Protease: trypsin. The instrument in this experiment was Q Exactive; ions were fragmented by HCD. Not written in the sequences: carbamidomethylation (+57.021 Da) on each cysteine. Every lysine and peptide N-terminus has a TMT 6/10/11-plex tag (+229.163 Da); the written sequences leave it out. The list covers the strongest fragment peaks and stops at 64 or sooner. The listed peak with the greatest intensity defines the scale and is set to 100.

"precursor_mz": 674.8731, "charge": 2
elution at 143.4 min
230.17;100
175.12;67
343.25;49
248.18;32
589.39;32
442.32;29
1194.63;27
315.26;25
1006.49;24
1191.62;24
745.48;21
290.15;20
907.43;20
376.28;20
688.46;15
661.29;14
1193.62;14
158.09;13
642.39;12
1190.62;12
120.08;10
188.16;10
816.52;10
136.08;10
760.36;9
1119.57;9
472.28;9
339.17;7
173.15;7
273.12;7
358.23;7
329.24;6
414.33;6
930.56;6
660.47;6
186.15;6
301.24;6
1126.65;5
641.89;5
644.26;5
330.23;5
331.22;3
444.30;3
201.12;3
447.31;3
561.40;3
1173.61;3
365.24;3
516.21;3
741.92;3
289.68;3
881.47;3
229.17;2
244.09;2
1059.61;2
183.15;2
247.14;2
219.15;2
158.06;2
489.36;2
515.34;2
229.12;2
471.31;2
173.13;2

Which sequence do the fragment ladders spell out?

Neutral mass 1347.732 Da (precursor m/z 674.8731, 2+).

y ladder, read from the C-terminal end, beginning with water plus a proton (19.018):
y1 175.12: +156.10 = R
y2 290.15: +115.03 = D
y? 661.29: +371.14 = a gap that this step does not resolve
y? 760.36: +99.07 = V
y? 907.43: +147.07 = F
y? 1006.49: +99.06 = V
Intact peptide (MH+) less the final y ion: 342.25 = L/I with the terminal +229.16

Series: b; read from: N-terminus; start: a proton (1.007):
b1 343.25: +342.24 = L/I with the terminal +229.16
b2 442.32: +99.07 = V
b3 589.39: +147.07 = F
b4 688.46: +99.07 = V
b5 745.48: +57.02 = G
b6 816.52: +71.04 = A
b7 930.56: +114.04 = N
b8 1059.61: +129.05 = E
MH+ minus water minus the last b ion: 271.12 = a gap that may be D + R (this step gives no order)

Record: peptide LVFVGANEDR, matched; mass 1347.735 Da, calculated. The ladders do not distinguish L from I.

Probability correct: 99%
Peak annotations:
- imm. F, 120.08
- y1-NH3, 158.09
- y1, 175.12
- VF-CO internal, 219.15
- tag ion, 230.17
- NE internal, 244.09
- VF internal, 247.14
- y2-NH3, 273.12
- y2, 290.15
- a1, 315.26
- b1, 343.25
- a2, 414.33
- b2, 442.32
- y4-NH3, 516.21
- a3, 561.40
- b3, 589.39
- y6-NH3, 644.26
- a4, 660.47
- y6, 661.29
- b4, 688.46
- b5, 745.48
- y7, 760.36
- b6, 816.52
- y8, 907.43
- b7, 930.56
- y9, 1006.49
- b8, 1059.61